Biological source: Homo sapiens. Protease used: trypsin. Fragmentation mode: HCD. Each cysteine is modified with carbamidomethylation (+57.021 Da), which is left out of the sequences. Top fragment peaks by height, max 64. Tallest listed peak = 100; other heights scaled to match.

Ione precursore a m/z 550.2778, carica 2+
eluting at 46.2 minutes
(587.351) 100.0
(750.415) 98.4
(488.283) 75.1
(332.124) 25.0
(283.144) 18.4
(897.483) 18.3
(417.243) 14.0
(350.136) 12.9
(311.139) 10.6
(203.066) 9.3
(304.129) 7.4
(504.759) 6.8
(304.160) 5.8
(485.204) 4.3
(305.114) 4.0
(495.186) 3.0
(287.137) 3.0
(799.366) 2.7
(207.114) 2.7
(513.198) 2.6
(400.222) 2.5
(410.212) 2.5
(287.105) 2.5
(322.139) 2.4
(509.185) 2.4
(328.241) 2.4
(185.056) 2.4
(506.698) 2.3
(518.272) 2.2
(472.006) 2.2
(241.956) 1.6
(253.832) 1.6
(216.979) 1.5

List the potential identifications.
1) N[+0.9840]SFYVALER [0.99]

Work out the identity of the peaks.
y2 304.160, y3 417.243, y4 488.283, y5 587.351, y6 750.415, y7 897.483, b2 203.066, b3 350.136, b4 513.198, y2-NH3 287.137, y3-NH3 400.222, b2-H2O 185.056, b3-H2O 332.124, b4-H2O 495.186, a3 322.139, a4 485.204, internal-FY-CO 283.144, internal-FY 311.139

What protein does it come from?
Guanine nucleotide exchange factor MSS4 (RABIF, P47224), residues 111 to 119.

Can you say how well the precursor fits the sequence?
The calculated m/z equals 550.2746; accordingly, the error equals +5.9 ppm.